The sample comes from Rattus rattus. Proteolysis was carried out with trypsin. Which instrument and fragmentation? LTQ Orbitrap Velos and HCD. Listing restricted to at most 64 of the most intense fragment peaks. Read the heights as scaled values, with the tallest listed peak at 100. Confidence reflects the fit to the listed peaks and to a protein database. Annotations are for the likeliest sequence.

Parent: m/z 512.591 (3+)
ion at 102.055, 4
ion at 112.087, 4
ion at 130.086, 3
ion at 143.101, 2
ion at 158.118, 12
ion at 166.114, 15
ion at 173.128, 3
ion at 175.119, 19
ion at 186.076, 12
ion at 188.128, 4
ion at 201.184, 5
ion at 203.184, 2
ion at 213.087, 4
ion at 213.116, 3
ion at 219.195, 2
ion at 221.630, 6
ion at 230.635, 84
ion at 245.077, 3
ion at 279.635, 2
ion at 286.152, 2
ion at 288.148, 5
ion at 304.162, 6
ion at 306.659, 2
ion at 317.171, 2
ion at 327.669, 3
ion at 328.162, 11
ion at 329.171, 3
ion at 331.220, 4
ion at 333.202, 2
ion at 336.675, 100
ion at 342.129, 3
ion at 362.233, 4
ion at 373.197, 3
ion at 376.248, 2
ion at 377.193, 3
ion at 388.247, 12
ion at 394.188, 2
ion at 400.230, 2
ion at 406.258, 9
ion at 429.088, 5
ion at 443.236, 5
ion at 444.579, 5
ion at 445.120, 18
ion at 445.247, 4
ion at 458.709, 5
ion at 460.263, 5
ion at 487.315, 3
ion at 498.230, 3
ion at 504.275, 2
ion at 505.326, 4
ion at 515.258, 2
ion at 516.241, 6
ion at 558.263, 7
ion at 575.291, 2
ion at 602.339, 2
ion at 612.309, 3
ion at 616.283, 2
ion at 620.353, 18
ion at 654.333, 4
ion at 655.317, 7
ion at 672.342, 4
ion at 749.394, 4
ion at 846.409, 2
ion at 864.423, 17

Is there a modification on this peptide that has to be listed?
Yes, specifically an iTRAQ 8-plex tag on the N-terminus.

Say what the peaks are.
immonium E (102.055), immonium R-NH3 (112.087), y(2)(2+) (166.114), y(1) (175.119), internal DP (213.087), y(3)-H2O(2+) (221.630), y(3)(2+) (230.635), internal DE (245.077), y(4)-NH3(2+) (279.635), internal ER (286.152), y(4)(2+) (288.148), y(5)-H2O(2+) (327.669), y(5)-NH3(2+) (328.162), y(2) (331.220), y(5)(2+) (336.675), internal EDP (342.129), y(6)(2+) (394.188), b(1) (406.258), y(3)-NH3 (443.236), y(7)(2+) (458.709), y(3) (460.263), b(2)-H2O (487.315), internal PDER (498.230), b(2) (505.326), y(4)-NH3 (558.263), y(4) (575.291), b(3)-H2O (602.339), b(3) (620.353), y(5)-H2O (654.333), y(5)-NH3 (655.317), y(5) (672.342), b(4) (749.394), b(5)-H2O (846.409), b(5) (864.423)

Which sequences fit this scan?
[iTRAQ8plex]-TVDEDPDERR - near certain

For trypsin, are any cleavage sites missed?
The peptide has 1, after R9.

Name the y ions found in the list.
y1, y2, y3, y4, y5, y6 and y7.

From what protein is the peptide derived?
Cyclic AMP-dependent transcription factor ATF-7 (Atf7, A0A8I5ZZM2, Rattus norvegicus), residues 328 to 337; number of other genes with the same peptide: 1.

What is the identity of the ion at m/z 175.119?
The peak at m/z 175.119 is assigned to y(1), which represents the last residue (R), charge 1+.